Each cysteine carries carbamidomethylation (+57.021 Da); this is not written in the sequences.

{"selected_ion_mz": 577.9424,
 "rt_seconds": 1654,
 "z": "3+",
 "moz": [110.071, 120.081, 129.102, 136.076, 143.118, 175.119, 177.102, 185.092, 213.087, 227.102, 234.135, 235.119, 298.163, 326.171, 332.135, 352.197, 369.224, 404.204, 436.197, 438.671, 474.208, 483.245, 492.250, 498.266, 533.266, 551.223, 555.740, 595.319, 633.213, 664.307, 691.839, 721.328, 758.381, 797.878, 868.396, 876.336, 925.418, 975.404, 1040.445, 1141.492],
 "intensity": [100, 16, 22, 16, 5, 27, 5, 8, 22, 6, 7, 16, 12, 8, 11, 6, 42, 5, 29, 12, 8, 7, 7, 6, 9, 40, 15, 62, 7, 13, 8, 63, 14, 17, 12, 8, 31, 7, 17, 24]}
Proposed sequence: HPDLKTDGFGIDTCR (almost certain, 99%)
Mods: only the fixed ones
Monoisotopic mass: 1730.8046 Da
Intensity explained: 62%
Backbone bonds with an ion: 12 of 14
Protein: Calpain small subunit 1 (CAPNS1, P04632)
Residues: 131-145
Taxon: Homo sapiens
Observed mass: 1730.805 Da
Order not fixed by the main ion series: L4-K5, T13-C14
Explained peaks: 110.071 -> immonium H, 120.081 -> immonium F, 175.119 -> y1, 185.092 -> PD-CO internal, 213.087 -> PD internal, 235.119 -> b2, 326.171 -> PDL internal, 332.135 -> b3-H2O, 404.204 -> b7(2+), 436.197 -> y3, 551.223 -> y4, 664.307 -> y5, 691.839 -> y12(2+), 721.328 -> y6, 797.878 -> y14(2+), 868.396 -> y7, 925.418 -> y8, 1040.445 -> y9, 1141.492 -> y10

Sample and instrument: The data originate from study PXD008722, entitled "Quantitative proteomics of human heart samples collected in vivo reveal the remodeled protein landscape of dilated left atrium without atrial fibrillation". Sample from Homo sapiens. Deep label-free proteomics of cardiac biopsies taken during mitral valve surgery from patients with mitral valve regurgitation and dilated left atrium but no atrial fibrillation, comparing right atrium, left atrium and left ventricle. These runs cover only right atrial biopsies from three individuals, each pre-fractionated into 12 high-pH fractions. The sample: material: right atrium biopsy; clinical group: mitral valve regurgitation; fraction: 8. Protease: trypsin. Precursors were fragmented using HCD; instrument: Q Exactive.